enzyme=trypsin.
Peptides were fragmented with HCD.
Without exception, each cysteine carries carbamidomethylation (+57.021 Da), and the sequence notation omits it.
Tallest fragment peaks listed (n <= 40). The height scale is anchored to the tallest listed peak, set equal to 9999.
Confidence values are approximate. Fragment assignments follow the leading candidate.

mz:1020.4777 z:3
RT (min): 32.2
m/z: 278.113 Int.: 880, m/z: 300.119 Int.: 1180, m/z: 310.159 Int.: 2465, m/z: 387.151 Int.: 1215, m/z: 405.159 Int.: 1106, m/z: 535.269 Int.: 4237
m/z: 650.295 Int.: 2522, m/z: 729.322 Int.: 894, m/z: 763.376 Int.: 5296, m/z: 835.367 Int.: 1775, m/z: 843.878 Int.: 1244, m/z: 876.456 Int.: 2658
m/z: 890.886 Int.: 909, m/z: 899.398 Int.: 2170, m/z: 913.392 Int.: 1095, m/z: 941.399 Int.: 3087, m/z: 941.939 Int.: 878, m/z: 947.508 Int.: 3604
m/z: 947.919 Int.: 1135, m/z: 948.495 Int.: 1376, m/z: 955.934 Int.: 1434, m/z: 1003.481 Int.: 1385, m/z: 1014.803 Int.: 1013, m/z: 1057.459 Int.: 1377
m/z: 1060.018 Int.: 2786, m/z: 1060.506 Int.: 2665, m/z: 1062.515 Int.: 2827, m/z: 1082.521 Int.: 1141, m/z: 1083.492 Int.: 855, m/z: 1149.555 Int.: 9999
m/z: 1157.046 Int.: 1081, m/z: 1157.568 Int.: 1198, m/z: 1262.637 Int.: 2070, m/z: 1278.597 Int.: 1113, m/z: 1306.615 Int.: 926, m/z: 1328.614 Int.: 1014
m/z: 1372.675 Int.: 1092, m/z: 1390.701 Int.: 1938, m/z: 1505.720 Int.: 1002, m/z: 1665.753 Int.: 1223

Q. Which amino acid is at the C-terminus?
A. R, that is, arginine.

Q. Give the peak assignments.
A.
535.269,y4
650.295,y5
763.376,y6
876.456,y7
947.508,y8
1062.515,y9
1149.555,y10
1262.637,y11
1390.701,y12
1505.720,y13
1665.753,y14
1060.018,y18++
1157.046,y20++
1278.597,y22++
405.159,b4
941.399,b9
835.367,b15++
899.398,b16++
955.934,b17++
1306.615,b24++
1372.675,y12-H2O
300.119,b3-H2O
387.151,b4-H2O
890.886,b16-NH3++
1083.492,b20-H2O++
1014.803,precursor-NH3+++
729.322,internal PDKICD

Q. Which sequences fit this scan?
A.
1. TSESVNEGHPDKICDQISDAILDSCLR (confidence 99%)